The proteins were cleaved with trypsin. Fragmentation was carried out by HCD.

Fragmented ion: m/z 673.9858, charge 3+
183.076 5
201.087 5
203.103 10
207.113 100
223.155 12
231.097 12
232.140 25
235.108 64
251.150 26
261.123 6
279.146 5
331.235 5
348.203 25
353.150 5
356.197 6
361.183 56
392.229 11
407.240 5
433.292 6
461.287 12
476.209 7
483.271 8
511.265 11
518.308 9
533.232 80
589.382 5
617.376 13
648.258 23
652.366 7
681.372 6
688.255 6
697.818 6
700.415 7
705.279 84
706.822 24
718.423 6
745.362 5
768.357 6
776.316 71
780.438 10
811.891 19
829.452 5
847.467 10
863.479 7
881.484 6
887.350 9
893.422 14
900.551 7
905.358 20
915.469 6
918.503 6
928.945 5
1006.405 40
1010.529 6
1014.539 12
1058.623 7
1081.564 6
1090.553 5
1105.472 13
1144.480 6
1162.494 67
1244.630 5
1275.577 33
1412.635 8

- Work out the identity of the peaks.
  232.140: y2, 361.183: y3, 476.209: y4, 533.232: y5, 648.258: y6, 705.279: y7, 776.316: y8, 905.358: y9, 1006.405: y10, 1105.472: y11, 1162.494: y12, 1275.577: y13, 1412.635: y14, 706.822: y14 2+, 811.891: y16 2+, 893.422: y17 2+, 928.945: y18 2+, 235.108: b2, 745.362: b6, 915.469: b8, 1014.539: b9, 1244.630: b11, 688.255: y7-NH3, 887.350: y9-H2O, 1144.480: y12-H2O, 697.818: y14-H2O 2+, 207.113: a2, 183.076: int(EA-H2O), 201.087: int(EA), 203.103: int(TE-CO), 223.155: int(LH-CO), 231.097: int(TE), 251.150: int(LH), 261.123: int(YP), 348.203: int(PLH), 407.240: int(HLGV), 461.287: int(PLHL), 511.265: int(YPLH), 518.308: int(PLHLG), 617.376: int(PLHLGV)

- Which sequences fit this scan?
  YAYPLHLGVTEAGDGDEGR [0.99]